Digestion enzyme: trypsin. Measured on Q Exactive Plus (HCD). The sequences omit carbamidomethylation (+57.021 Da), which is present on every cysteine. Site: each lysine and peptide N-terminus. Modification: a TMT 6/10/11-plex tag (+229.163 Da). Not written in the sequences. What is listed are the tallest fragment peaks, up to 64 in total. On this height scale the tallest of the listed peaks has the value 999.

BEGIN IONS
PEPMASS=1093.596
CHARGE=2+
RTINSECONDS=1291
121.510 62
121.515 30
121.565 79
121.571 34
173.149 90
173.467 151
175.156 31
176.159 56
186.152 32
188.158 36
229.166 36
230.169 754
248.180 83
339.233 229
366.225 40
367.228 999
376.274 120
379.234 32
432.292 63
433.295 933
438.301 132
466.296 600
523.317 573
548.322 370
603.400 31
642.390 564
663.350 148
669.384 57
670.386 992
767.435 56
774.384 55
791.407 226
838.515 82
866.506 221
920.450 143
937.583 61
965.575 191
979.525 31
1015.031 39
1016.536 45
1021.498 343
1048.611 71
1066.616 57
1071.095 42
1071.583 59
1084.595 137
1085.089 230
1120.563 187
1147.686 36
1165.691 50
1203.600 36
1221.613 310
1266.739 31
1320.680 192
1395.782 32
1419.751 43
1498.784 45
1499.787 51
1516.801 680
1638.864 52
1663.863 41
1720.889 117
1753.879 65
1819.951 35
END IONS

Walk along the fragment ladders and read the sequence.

The neutral mass calculated from the precursor m/z 1093.596 and charge 2+ is 2185.177 Da.

The y ladder begins at 19.018 (water plus a proton) and is read from the C-terminus:
y1 376.274: +357.256 = K(+229.16)
y2 433.295: +57.021 = G
y3 548.322: +115.027 = D
y4 663.350: +115.028 = D
y5 791.407: +128.057 = Q
y6 920.450: +129.043 = E
y7 1021.498: +101.048 = T
y8 1120.563: +99.065 = V
y9 1221.613: +101.050 = T
y10 1320.680: +99.067 = V
y11 1419.751: +99.071 = V
y12 1516.801: +97.050 = P
y13 1663.863: +147.062 = F
y14 1720.889: +57.026 = G
y15 1819.951: +99.062 = V
The last y ion falls 366.23 short of MH+, which corresponds to H with the terminal +229.16

Stepping through the b ions from the N-terminus, beginning from a proton (1.007):
b1 367.228: +366.221 = H with the terminal +229.16
b2 466.296: +99.068 = V
b3 523.317: +57.021 = G
b4 670.386: +147.069 = F
b5 767.435: +97.049 = P
b6 866.506: +99.071 = V
b7 965.575: +99.069 = V
b8 1066.616: +101.041 = T
b9 1165.691: +99.075 = V
b10 1266.739: +101.048 = T
b11 1395.782: +129.043 = E
b13 1638.864: +243.082 = perhaps D + Q, or E + N, or G + W (order unknown)
b14 1753.879: +115.015 = D
What is left from the last b ion to MH+ less water: 414.30 = perhaps G + K(+229.16) (order unknown)

We match the spectrum to HVGFPVVTVTEQDDGK, calculated mass 2185.178 Da.

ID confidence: secure, 99%
Matched peaks:
mz,ion
376.27,y1 +K
433.30,y2 +G
548.32,y3 +D
663.35,y4 +D
791.41,y5 +Q
920.45,y6 +E
1021.50,y7 +T
1120.56,y8 +V
1221.61,y9 +T
1320.68,y10 +V
1419.75,y11 +V
1516.80,y12 +P
1663.86,y13 +F
1720.89,y14 +G
1819.95,y15 +V
367.23,b1 +H
466.30,b2 +V
523.32,b3 +G
670.39,b4 +F
767.44,b5 +P
866.51,b6 +V
965.58,b7 +V
1066.62,b8 +T
1165.69,b9 +V
1266.74,b10 +T
1395.78,b11 +E
1638.86,b13 +QD
1753.88,b14 +D
774.38,y5-NH3
1203.60,y9-H2O
1498.78,y12-H2O
1499.79,y12-NH3
1048.61,b8-H2O
1147.69,b9-H2O
339.23,a1
438.30,a2
642.39,a4
838.52,a6
937.58,a7
1084.60,precursor-H2O++
1085.09,precursor-NH3++
230.17,intact tag